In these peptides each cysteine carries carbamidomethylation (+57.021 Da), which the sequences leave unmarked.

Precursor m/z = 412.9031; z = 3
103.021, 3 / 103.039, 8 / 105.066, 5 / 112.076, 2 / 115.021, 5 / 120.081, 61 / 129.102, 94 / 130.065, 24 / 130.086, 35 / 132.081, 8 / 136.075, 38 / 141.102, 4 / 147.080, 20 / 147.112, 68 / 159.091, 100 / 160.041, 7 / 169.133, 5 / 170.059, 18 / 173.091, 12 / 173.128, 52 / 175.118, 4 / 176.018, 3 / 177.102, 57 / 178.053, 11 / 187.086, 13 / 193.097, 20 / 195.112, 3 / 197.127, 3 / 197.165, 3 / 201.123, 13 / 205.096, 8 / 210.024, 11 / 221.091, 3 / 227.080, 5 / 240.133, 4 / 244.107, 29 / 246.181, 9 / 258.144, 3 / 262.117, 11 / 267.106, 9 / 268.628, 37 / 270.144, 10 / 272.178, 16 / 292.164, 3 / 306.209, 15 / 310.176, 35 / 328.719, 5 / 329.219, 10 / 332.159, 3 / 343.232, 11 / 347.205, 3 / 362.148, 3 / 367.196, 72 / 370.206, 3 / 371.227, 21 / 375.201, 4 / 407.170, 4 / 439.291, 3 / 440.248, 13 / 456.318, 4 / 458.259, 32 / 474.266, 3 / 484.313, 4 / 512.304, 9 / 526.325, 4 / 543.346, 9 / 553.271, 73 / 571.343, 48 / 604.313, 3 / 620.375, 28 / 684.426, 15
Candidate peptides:
1. SLKELLWGYK (confidence 99%)
Modifications: none
Chemical formula: C60H93N13O15
Share of listed intensity explained: 66%
Bond coverage: 8 of 9
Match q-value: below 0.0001
Source protein: Platelet glycoprotein 4 (Cd36, Q08857)
Fragment assignments: {"y1": 147.112, "y2": 310.176, "y3": 367.196, "y4": 553.271, "b2": 201.123, "b3": 329.219, "b4": 458.259, "b5": 571.343, "b6": 684.426, "y1-18": 129.102, "y1-17": 130.086, "y2-18": 292.164, "y2-17^2": 147.080, "y4-17^2": 268.628, "b4-18": 440.248, "a2": 173.128, "a5": 543.346, "int. GY-28": 193.097, "int. GY": 221.091, "int. KE-18": 240.133, "int. WG": 244.107, "int. KE": 258.144, "int. LKE": 371.227, "int. WGY": 407.170, "int. LKEL": 484.313, "Imm-Y": 136.075, "Imm-W": 159.091}

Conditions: Species in the dataset: Homo sapiens and Mus musculus. Sample details: material: heart; time: adult (90 days); extract: mitochondria-enriched protein extract. The sample was digested using trypsin. MS instrument: Q Exactive.